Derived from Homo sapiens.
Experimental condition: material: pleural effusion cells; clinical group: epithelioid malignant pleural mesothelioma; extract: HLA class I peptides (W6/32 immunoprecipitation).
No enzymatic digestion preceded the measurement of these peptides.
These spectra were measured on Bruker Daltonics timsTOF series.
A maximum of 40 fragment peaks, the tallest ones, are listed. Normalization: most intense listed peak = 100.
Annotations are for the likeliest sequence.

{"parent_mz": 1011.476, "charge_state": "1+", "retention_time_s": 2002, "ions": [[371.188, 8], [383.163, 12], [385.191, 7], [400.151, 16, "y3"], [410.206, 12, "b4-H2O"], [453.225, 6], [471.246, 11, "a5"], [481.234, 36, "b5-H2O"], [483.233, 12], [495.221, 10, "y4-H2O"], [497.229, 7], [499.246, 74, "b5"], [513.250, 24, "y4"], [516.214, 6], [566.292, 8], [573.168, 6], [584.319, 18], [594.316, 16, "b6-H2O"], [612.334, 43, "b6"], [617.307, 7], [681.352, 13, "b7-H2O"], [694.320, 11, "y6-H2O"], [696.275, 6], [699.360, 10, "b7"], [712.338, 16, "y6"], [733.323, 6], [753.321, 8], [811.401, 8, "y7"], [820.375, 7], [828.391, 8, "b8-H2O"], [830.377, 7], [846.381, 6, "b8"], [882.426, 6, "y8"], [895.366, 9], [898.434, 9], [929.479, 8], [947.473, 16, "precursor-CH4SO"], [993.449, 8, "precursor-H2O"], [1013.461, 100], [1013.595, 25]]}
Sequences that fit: {"EAVQAISM[Oxidation]F": 0.99}
Modified residues: oxidation on M8
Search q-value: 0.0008